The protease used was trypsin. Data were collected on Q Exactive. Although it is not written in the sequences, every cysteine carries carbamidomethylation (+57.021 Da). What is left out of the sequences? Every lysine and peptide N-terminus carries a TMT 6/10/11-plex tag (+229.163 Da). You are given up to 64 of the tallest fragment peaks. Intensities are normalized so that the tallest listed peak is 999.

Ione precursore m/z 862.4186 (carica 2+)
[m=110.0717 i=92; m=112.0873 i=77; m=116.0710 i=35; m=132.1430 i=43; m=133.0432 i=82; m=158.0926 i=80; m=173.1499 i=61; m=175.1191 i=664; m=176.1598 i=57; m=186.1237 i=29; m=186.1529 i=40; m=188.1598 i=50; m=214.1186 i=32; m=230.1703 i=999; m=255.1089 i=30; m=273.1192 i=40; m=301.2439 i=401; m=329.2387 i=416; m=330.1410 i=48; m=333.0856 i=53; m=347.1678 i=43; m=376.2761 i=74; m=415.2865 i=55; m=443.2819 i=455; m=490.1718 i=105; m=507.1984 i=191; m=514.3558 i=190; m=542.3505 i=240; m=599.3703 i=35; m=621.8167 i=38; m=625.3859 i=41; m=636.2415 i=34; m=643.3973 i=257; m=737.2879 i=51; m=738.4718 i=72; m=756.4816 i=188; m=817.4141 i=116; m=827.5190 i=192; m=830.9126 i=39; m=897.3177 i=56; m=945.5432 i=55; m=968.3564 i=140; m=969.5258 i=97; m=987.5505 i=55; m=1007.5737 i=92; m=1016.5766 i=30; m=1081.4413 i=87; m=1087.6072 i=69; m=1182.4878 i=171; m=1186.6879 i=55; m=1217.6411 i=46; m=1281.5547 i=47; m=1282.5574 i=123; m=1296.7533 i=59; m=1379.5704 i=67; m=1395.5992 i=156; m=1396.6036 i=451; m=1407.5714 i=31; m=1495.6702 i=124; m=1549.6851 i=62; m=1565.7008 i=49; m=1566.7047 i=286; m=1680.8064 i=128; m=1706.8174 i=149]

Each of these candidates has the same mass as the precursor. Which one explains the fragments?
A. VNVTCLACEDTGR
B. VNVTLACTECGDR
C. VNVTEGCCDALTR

B

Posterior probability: 99%
Fragment assignments:
m/z 112.09: imm(R-NH3)
m/z 133.04: imm(C(cam))
m/z 158.09: y1-NH3+
m/z 175.12: y1+
m/z 186.12: NV-CO internal
m/z 214.12: NV internal
m/z 230.17: intact tag
m/z 273.12: y2-NH3+
m/z 301.24: a1+
m/z 329.24: b1+
m/z 330.14: y3-NH3+
m/z 333.09: CGD internal
m/z 347.17: y3+
m/z 415.29: a2+
m/z 443.28: b2+
m/z 490.17: y4-NH3+
m/z 507.20: y4+
m/z 514.36: a3+
m/z 542.35: b3+
m/z 625.39: b4-H2O+
m/z 636.24: y5+
m/z 643.40: b4+
m/z 737.29: y6+
m/z 738.47: b5-H2O+
m/z 756.48: b5+
m/z 827.52: b6+
m/z 897.32: y7+
m/z 968.36: y8+
m/z 987.55: b7+
m/z 1081.44: y9+
m/z 1182.49: y10+
m/z 1217.64: b9+
m/z 1281.55: y11+
m/z 1395.60: y12+